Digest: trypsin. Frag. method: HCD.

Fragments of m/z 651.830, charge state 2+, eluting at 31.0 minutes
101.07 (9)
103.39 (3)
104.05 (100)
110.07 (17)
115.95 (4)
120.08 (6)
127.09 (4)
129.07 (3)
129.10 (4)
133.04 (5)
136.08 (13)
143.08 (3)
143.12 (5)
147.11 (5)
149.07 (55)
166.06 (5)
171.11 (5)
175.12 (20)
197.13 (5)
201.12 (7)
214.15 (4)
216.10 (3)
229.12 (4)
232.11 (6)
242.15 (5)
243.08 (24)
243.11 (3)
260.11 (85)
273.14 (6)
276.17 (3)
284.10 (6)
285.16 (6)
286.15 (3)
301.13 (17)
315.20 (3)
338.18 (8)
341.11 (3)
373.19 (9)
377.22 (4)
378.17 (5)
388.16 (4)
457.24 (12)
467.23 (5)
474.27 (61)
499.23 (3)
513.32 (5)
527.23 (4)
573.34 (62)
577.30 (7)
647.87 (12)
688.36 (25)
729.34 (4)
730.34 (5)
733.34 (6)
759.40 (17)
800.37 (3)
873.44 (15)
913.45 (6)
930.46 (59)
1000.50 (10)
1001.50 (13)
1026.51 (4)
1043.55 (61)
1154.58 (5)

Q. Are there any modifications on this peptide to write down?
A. No modifications to list.

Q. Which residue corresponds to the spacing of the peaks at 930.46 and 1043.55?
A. A residue mass of 113.08, that of leucine or isoleucine (L/I), matches the observed gap of 113.09.

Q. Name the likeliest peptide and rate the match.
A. MQLGNADVPTTR 99%

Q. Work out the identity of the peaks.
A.
101.07  Q immonium
104.05  M immonium
143.12  int(LG-CO)
171.11  int(LG)
175.12  y1+
197.13  int(VP)
214.15  int(QL-CO)
232.11  a2+
242.15  int(QL)
243.08  b2-NH3+
243.11  int(GNA)
260.11  b2+
276.17  y2+
285.16  int(LGN)
373.19  b3+
377.22  y3+
457.24  y4-NH3+
474.27  y4+
527.23  b5-NH3+
573.34  y5+
577.30  y11-H2O++
688.36  y6+
759.40  y7+
873.44  y8+
930.46  y9+
1043.55  y10+
1154.58  y11-NH3+

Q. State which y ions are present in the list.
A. y1, y2, y3, y4, y5, y6, y7, y8, y9 and y10.